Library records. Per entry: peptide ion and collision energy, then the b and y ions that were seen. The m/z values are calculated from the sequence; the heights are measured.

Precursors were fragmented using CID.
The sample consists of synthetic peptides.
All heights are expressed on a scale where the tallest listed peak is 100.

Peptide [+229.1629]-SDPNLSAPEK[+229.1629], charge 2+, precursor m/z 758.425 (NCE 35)
peak_mz=317.202 intensity=7.0 id=b_1
peak_mz=376.276 intensity=17.0 id=y_1
peak_mz=432.229 intensity=100.0 id=b_2
peak_mz=505.318 intensity=1.0 id=y_2
peak_mz=602.371 intensity=55.0 id=y_3
peak_mz=643.325 intensity=7.0 id=b_4
peak_mz=673.408 intensity=15.0 id=y_4
peak_mz=760.440 intensity=2.0 id=y_5
peak_mz=843.441 intensity=11.0 id=b_6
peak_mz=873.524 intensity=5.0 id=y_6
peak_mz=914.478 intensity=17.0 id=b_7
peak_mz=987.567 intensity=2.0 id=y_7
peak_mz=1084.620 intensity=94.0 id=y_8
peak_mz=1140.573 intensity=7.0 id=b_9
peak_mz=1199.647 intensity=3.0 id=y_9

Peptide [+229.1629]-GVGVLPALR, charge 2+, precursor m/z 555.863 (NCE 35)
peak_mz=175.119 intensity=16.0 id=y_1
peak_mz=228.650 intensity=1.0 id=y_4++
peak_mz=287.192 intensity=16.0 id=b_1
peak_mz=288.203 intensity=3.0 id=y_2
peak_mz=359.240 intensity=3.0 id=y_3
peak_mz=386.260 intensity=17.0 id=b_2
peak_mz=443.282 intensity=12.0 id=b_3
peak_mz=456.293 intensity=18.0 id=y_4
peak_mz=569.377 intensity=11.0 id=y_5
peak_mz=655.434 intensity=100.0 id=b_5
peak_mz=668.445 intensity=6.0 id=y_6
peak_mz=725.467 intensity=46.0 id=y_7
peak_mz=752.487 intensity=3.0 id=b_6
peak_mz=823.524 intensity=38.0 id=b_7
peak_mz=824.535 intensity=24.0 id=y_8
peak_mz=936.608 intensity=31.0 id=b_8

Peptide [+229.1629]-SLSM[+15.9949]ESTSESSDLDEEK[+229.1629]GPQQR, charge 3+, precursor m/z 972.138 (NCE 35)
peak_mz=471.788 intensity=22.2 id=y_6++
peak_mz=536.309 intensity=22.2 id=y_7++
peak_mz=585.310 intensity=11.1 id=y_5
peak_mz=600.830 intensity=100.0 id=y_8++
peak_mz=714.886 intensity=77.8 id=y_10++
peak_mz=793.396 intensity=11.1 id=b_5
peak_mz=859.431 intensity=33.3 id=y_13++
peak_mz=1061.509 intensity=22.2 id=y_17++
peak_mz=1165.552 intensity=22.2 id=b_17++
peak_mz=1370.647 intensity=22.2 id=b_21++
peak_mz=1486.642 intensity=22.2 id=b_12
peak_mz=1714.753 intensity=22.2 id=b_14

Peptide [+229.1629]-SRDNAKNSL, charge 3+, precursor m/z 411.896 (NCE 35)
peak_mz=132.102 intensity=6.8 id=y_1
peak_mz=219.134 intensity=23.0 id=y_2
peak_mz=323.680 intensity=2.7 id=y_6++
peak_mz=333.177 intensity=18.9 id=y_3
peak_mz=351.690 intensity=4.1 id=b_4++
peak_mz=381.193 intensity=12.2 id=y_7++
peak_mz=387.209 intensity=2.7 id=b_5++
peak_mz=451.256 intensity=89.2 id=b_6++
peak_mz=461.272 intensity=2.7 id=y_4
peak_mz=473.303 intensity=4.1 id=b_2
peak_mz=508.278 intensity=100.0 id=b_7++
peak_mz=551.794 intensity=98.6 id=b_8++

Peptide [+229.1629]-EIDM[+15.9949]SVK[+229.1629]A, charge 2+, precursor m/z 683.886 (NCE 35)
peak_mz=359.213 intensity=14.3 id=b_1
peak_mz=447.313 intensity=14.3 id=y_2
peak_mz=472.297 intensity=14.3 id=b_2
peak_mz=587.324 intensity=100.0 id=b_3
peak_mz=639.362 intensity=85.7 id=b_7++
peak_mz=780.449 intensity=42.8 id=y_5

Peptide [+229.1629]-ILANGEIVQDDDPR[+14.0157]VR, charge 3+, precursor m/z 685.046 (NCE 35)
peak_mz=271.182 intensity=100.0 id=y_4++
peak_mz=274.187 intensity=2.0 id=y_2
peak_mz=328.696 intensity=7.0 id=y_5++
peak_mz=343.254 intensity=2.0 id=b_1
peak_mz=386.209 intensity=5.0 id=y_6++
peak_mz=456.338 intensity=3.0 id=b_2
peak_mz=527.375 intensity=2.0 id=b_3
peak_mz=541.357 intensity=8.0 id=y_4
peak_mz=557.286 intensity=2.0 id=y_9++
peak_mz=613.828 intensity=5.0 id=y_10++
peak_mz=641.418 intensity=3.0 id=b_4
peak_mz=656.384 intensity=2.0 id=y_5
peak_mz=698.440 intensity=2.0 id=b_5
peak_mz=771.411 intensity=1.0 id=y_6
peak_mz=799.400 intensity=2.0 id=y_14++
peak_mz=827.482 intensity=11.0 id=b_6
peak_mz=855.942 intensity=5.0 id=y_15++
peak_mz=886.438 intensity=1.0 id=y_7
peak_mz=890.476 intensity=2.0 id=b_14++
peak_mz=940.010 intensity=3.0 id=b_15++
peak_mz=940.567 intensity=11.0 id=b_7
peak_mz=1014.496 intensity=1.0 id=y_8
peak_mz=1039.635 intensity=3.0 id=b_8
peak_mz=1282.720 intensity=4.0 id=b_10
peak_mz=1397.747 intensity=7.0 id=b_11
peak_mz=1512.774 intensity=25.0 id=b_12

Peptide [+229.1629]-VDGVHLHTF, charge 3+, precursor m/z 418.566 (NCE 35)
peak_mz=166.086 intensity=19.0 id=y_1
peak_mz=267.134 intensity=32.0 id=y_2
peak_mz=327.672 intensity=28.0 id=y_5++
peak_mz=329.239 intensity=1.0 id=b_1
peak_mz=369.211 intensity=42.0 id=b_5++
peak_mz=377.206 intensity=3.0 id=y_6++
peak_mz=404.193 intensity=12.0 id=y_3
peak_mz=405.716 intensity=53.0 id=y_7++
peak_mz=425.753 intensity=6.0 id=b_6++
peak_mz=444.266 intensity=61.0 id=b_2
peak_mz=463.230 intensity=2.0 id=y_8++
peak_mz=494.282 intensity=100.0 id=b_7++
peak_mz=501.287 intensity=16.0 id=b_3
peak_mz=517.277 intensity=9.0 id=y_4
peak_mz=544.806 intensity=45.0 id=b_8++
peak_mz=600.355 intensity=32.0 id=b_4
peak_mz=654.336 intensity=8.0 id=y_5
peak_mz=737.414 intensity=3.0 id=b_5
peak_mz=850.498 intensity=13.0 id=b_6

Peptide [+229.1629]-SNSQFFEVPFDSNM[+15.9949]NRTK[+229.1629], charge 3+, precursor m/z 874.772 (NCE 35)
peak_mz=548.293 intensity=100.0 id=y_7++
peak_mz=646.336 intensity=33.3 id=b_4
peak_mz=727.867 intensity=66.7 id=y_10++
peak_mz=777.401 intensity=16.7 id=y_11++
peak_mz=793.404 intensity=33.3 id=b_5
peak_mz=841.922 intensity=16.7 id=y_12++
peak_mz=940.473 intensity=16.7 id=b_6
peak_mz=1069.515 intensity=83.3 id=b_7
peak_mz=1168.584 intensity=83.3 id=b_8
peak_mz=1527.732 intensity=50.0 id=b_11

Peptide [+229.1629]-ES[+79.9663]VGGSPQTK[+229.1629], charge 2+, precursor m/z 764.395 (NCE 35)
peak_mz=359.213 intensity=25.0 id=b_1
peak_mz=376.276 intensity=21.0 id=y_1
peak_mz=395.237 intensity=1.0 id=y_5++
peak_mz=423.748 intensity=1.0 id=y_6++
peak_mz=477.323 intensity=19.0 id=y_2
peak_mz=501.793 intensity=3.0 id=y_8++
peak_mz=526.211 intensity=19.0 id=b_2
peak_mz=585.292 intensity=4.0 id=y_9++
peak_mz=605.382 intensity=8.0 id=y_3
peak_mz=625.280 intensity=9.0 id=b_3
peak_mz=682.301 intensity=17.0 id=b_4
peak_mz=702.435 intensity=100.0 id=y_4
peak_mz=739.323 intensity=18.0 id=b_5
peak_mz=789.467 intensity=21.0 id=y_5
peak_mz=826.355 intensity=12.0 id=b_6
peak_mz=846.488 intensity=23.0 id=y_6
peak_mz=903.510 intensity=73.0 id=y_7
peak_mz=923.407 intensity=4.0 id=b_7
peak_mz=1002.578 intensity=57.0 id=y_8
peak_mz=1051.466 intensity=6.0 id=b_8
peak_mz=1152.514 intensity=3.0 id=b_9
peak_mz=1169.577 intensity=9.0 id=y_9

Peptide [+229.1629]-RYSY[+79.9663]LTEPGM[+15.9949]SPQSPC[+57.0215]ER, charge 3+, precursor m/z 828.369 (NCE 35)
peak_mz=304.162 intensity=2.0 id=y_2
peak_mz=318.687 intensity=3.0 id=b_3++
peak_mz=386.271 intensity=3.0 id=b_1
peak_mz=388.671 intensity=4.0 id=y_6++
peak_mz=437.198 intensity=7.0 id=y_7++
peak_mz=440.202 intensity=5.0 id=b_4++
peak_mz=464.192 intensity=2.0 id=y_3
peak_mz=480.714 intensity=2.0 id=y_8++
peak_mz=496.744 intensity=10.0 id=b_5++
peak_mz=547.268 intensity=9.0 id=b_6++
peak_mz=549.335 intensity=2.0 id=b_2
peak_mz=554.232 intensity=2.0 id=y_9++
peak_mz=561.245 intensity=32.0 id=y_4
peak_mz=582.742 intensity=1.0 id=y_10++
peak_mz=611.789 intensity=56.0 id=b_7++
peak_mz=631.269 intensity=100.0 id=y_11++
peak_mz=636.367 intensity=2.0 id=b_3
peak_mz=648.277 intensity=23.0 id=y_5
peak_mz=660.315 intensity=11.0 id=b_8++
peak_mz=688.826 intensity=15.0 id=b_9++
peak_mz=695.790 intensity=3.0 id=y_12++
peak_mz=746.314 intensity=6.0 id=y_13++
peak_mz=762.344 intensity=27.0 id=b_10++
peak_mz=776.336 intensity=10.0 id=y_6
peak_mz=805.860 intensity=25.0 id=b_11++
peak_mz=854.386 intensity=2.0 id=b_12++
peak_mz=873.388 intensity=61.0 id=y_7
peak_mz=879.396 intensity=3.0 id=b_4
peak_mz=918.415 intensity=15.0 id=b_13++
peak_mz=924.371 intensity=2.0 id=y_15++
peak_mz=960.420 intensity=33.0 id=y_8
peak_mz=961.931 intensity=17.0 id=b_14++
peak_mz=967.887 intensity=1.0 id=y_16++
peak_mz=992.480 intensity=8.0 id=b_5
peak_mz=1010.458 intensity=2.0 id=b_15++
peak_mz=1049.418 intensity=3.0 id=y_17++
peak_mz=1090.473 intensity=2.0 id=b_16++
peak_mz=1093.528 intensity=8.0 id=b_6
peak_mz=1107.456 intensity=6.0 id=y_9
peak_mz=1154.995 intensity=5.0 id=b_17++
peak_mz=1164.477 intensity=10.0 id=y_10
peak_mz=1222.571 intensity=81.0 id=b_7
peak_mz=1261.530 intensity=38.0 id=y_11
peak_mz=1376.645 intensity=2.0 id=b_9
peak_mz=1390.573 intensity=3.0 id=y_12
peak_mz=1491.620 intensity=2.0 id=y_13
peak_mz=1523.680 intensity=1.0 id=b_10

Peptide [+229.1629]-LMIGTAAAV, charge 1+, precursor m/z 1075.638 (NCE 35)
peak_mz=343.254 intensity=5.0 id=b_1
peak_mz=474.295 intensity=18.0 id=b_2
peak_mz=587.379 intensity=23.0 id=b_3
peak_mz=644.400 intensity=11.0 id=b_4
peak_mz=733.391 intensity=2.0 id=y_8
peak_mz=745.448 intensity=28.0 id=b_5
peak_mz=816.485 intensity=53.0 id=b_6
peak_mz=887.522 intensity=93.0 id=b_7
peak_mz=958.559 intensity=100.0 id=b_8

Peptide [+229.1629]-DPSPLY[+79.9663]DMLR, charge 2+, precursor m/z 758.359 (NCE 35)
peak_mz=288.203 intensity=2.0 id=y_2
peak_mz=345.197 intensity=81.0 id=b_1
peak_mz=419.243 intensity=24.0 id=y_3
peak_mz=442.250 intensity=3.0 id=b_2
peak_mz=494.222 intensity=2.0 id=y_7++
peak_mz=529.282 intensity=14.0 id=b_3
peak_mz=534.270 intensity=2.0 id=y_4
peak_mz=586.265 intensity=5.0 id=y_9++
peak_mz=626.335 intensity=2.0 id=b_4
peak_mz=739.419 intensity=14.0 id=b_5
peak_mz=777.300 intensity=3.0 id=y_5
peak_mz=890.384 intensity=2.0 id=y_6
peak_mz=982.448 intensity=3.0 id=b_6
peak_mz=987.437 intensity=21.0 id=y_7
peak_mz=1074.469 intensity=6.0 id=y_8
peak_mz=1097.475 intensity=25.0 id=b_7
peak_mz=1171.522 intensity=100.0 id=y_9
peak_mz=1228.516 intensity=5.0 id=b_8
peak_mz=1341.600 intensity=11.0 id=b_9